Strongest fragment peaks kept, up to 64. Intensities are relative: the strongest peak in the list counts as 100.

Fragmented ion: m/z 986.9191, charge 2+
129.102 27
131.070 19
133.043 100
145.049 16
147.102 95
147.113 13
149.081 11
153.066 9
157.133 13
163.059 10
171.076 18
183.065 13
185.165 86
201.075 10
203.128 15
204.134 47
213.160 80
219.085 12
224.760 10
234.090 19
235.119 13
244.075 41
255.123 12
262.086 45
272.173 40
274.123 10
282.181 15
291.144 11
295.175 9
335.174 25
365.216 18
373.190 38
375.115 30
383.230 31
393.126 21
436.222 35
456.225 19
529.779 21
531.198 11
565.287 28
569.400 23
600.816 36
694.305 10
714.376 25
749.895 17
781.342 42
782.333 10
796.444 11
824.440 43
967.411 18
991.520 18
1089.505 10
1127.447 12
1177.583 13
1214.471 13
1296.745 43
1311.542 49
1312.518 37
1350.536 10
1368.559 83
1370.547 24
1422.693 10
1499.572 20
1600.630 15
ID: VIC(+57.02)TMGPSC(+57.02)WSEETMGK (0.99)
Modifications: carbamidomethylation on C3 and carbamidomethylation on C9 | Calculated mass: 1971.8199 Da | Precursor mass error: +1.9 ppm | Matched intensity: 46% | Cleavages seen: 13 of 16 | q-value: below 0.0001 | From protein: Pyruvate kinase (CHLRE_05g234700v5, A0A2K3DST4) | Residues: 722-738 | Taxon: Chlamydomonas reinhardtii | Order not shown by the fragments: V1-I2, T4-M5
Matched peaks:
- 133.043: imm C(cam)
- 185.165: a2
- 1368.559: y12
- 213.160: b2
- 1311.542: y11
- 204.134: y2
- 781.342: y7
- 373.190: b3
- 436.222: y4
- 375.115: C(+57.02)TM-H2O internal
- 129.102: y1-H2O
- 335.174: y3
- 393.126: C(+57.02)TM internal
- 456.225: b4-H2O
- 967.411: y8
- 1600.630: y14
- 1214.471: y10
- 147.113: y1
- 1127.447: y9
- 531.198: PSC(+57.02)W internal
- 694.305: y6
- 1350.536: y12-H2O

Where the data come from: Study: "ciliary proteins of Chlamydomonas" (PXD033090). In terms of species, the sample is from Chlamydomonas reinhardtii. Experimental condition: strain: 21gr (CC-1690, mt+); genotype: wild type; material: cilia. The digest was prepared with trypsin. The instrument in this experiment was Q Exactive HF; ions were fragmented by HCD.